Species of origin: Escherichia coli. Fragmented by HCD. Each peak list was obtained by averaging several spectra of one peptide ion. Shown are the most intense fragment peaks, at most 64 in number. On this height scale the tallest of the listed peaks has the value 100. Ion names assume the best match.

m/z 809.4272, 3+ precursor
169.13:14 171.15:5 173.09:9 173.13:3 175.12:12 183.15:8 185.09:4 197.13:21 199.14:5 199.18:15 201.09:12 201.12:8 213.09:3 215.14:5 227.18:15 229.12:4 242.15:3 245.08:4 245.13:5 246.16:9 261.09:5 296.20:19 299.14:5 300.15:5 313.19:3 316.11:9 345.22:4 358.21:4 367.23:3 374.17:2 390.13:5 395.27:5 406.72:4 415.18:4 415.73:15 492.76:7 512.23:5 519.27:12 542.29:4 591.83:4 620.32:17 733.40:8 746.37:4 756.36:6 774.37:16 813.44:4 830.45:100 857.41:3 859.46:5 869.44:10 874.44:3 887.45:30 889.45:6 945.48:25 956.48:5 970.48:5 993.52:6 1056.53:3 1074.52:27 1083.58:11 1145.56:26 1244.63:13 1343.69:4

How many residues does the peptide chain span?
Residue count: 22.

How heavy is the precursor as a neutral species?
Taking the proton mass 1.00728 off the m/z and then multiplying by 3 gives 2425.260 Da.

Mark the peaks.
y1 = 175.12, y2 = 246.16, y3 = 345.22, y4 = 519.27, y5 = 620.32, y6 = 733.40, y7 = 830.45, y7^2 = 415.73, y8 = 945.48, y9 = 1074.52, y10 = 1145.56, y11 = 1244.63, y12 = 1343.69, b2 = 227.18, b3 = 358.21, b7 = 774.37, b8 = 887.45, b10 = 1083.58, y7-NH3 = 813.44, y7-H2O^2 = 406.72, b7-H2O = 756.36, b8-H2O = 869.44, a2 = 199.18, a7 = 746.37, a8 = 859.46, int PV-CO = 169.13, int VV-CO = 171.15, int AE-CO = 173.09, int DP-CO = 185.09, int PV = 197.13, int VV = 199.14, int AE = 201.09, int DP = 213.09, int LT = 215.14, int ED = 245.08, int LM = 245.13, int ME = 261.09, int PVV = 296.20, int VAE = 300.15, int AED = 316.11, int GIPV = 367.23, int LME = 374.17, int MEE = 390.13, int PVVV = 395.27, int VAED = 415.18

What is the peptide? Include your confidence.
LLMEETGIPVVVAEDPLTC(+71.04)VAR [99%]

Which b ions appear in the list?
b2, b3, b7, b8 and b10.

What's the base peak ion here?
m/z 830.45 is y7: the last 7 residues (PLTCVAR), charge 1+.

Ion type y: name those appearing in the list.
y1, y2, y3, y4, y5, y6, y7, y8, y9, y10, y11 and y12.

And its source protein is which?
Cell shape-determining protein MreB (mreB, P0A9X4), residues 306 to 327.